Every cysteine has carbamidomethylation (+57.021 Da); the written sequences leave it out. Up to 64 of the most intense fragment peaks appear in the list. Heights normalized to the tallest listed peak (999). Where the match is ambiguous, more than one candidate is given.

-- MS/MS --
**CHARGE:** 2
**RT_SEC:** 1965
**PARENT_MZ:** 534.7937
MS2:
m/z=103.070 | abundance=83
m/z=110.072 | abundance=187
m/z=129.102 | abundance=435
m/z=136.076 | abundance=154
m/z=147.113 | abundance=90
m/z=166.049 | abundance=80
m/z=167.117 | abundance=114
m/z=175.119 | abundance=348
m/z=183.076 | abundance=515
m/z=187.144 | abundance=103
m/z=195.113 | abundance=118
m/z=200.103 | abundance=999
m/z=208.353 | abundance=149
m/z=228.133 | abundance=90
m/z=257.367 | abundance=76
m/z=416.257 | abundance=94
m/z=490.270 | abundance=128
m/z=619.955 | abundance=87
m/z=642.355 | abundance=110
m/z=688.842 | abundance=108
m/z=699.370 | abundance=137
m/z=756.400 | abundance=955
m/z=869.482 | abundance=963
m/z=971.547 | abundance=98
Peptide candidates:
* AQLGGPELQR (confident)
Modifications: none | Calculated mass: 1067.5724 Da | Mass error: +0.5 ppm | Share of listed intensity explained: 70% | Backbone bonds with an ion: 6 of 9 | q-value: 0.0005 | Protein: Peptide deformylase, mitochondrial (PDF, Q9HBH1) | Location: 85-94 | Protein's organism: Homo sapiens | Order not shown by the fragments: A1-Q2, P6-E7, L8-Q9
What each peak is: 175.119 -> y1, 416.257 -> y3, 642.355 -> y5, 699.370 -> y6, 756.400 -> y7, 869.482 -> y8, 200.103 -> b2, 490.270 -> y9-H2O^2, 183.076 -> b2-NH3, 228.133 -> LGG internal

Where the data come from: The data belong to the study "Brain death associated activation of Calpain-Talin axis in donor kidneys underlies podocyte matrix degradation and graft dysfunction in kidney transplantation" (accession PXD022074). Organism: Homo sapiens. Conditions of this sample: run type: fraction series; material: kidney cortex biopsy, pooled; fraction: gel slice 20. The digest was prepared with trypsin. The instrument in this experiment was Q Exactive HF.